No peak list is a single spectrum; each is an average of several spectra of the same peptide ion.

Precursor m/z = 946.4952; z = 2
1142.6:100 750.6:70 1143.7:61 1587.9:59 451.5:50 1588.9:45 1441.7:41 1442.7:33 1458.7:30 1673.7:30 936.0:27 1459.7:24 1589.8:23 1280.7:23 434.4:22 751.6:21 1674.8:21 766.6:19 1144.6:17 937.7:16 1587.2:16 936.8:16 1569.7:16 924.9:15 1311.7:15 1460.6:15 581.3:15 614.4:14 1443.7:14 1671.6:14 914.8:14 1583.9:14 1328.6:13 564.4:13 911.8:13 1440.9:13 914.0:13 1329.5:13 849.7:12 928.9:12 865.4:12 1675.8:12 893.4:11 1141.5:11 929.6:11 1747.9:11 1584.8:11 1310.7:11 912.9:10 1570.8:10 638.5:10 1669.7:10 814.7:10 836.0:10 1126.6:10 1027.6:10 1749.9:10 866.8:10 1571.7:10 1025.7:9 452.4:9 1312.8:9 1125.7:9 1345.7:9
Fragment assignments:
- 434.4: b1
- 451.5: y1
- 452.4: y1 13C
- 564.4: y2
- 581.3: b2
- 638.5: b3
- 750.6: y3
- 751.6: y3 13C
- 937.7: p-H2O++
- 1025.7: y5
- 1027.6: b6
- 1126.6: y6
- 1142.6: b7
- 1143.7: b7 13C
- 1310.7: b8-H2O
- 1311.7: y8
- 1312.8: y8 13C
- 1328.6: b8
- 1329.5: b8 13C
- 1441.7: b9
- 1442.7: b9 13C
- 1458.7: y9
- 1459.7: y9 13C
Leading candidate: (itraq8)-EFGQTC(cam)DWIK(itraq8) (prob. 99%)
PTMs: an iTRAQ 8-plex tag on the N-terminus, carbamidomethylation on C6 and an iTRAQ 8-plex tag on K10 | Monoisotopic mass: 1890.9759 Da | Explained intensity: 48% | Protein match: Heat shock protein 90-6, mitochondrial (HSP90-6, F4JFN3) | Organism: Arabidopsis thaliana

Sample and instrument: The sample was prepared from Arabidopsis thaliana. Which fragmentation method? CID. Fragment m/z values are accurate only to about 0.5.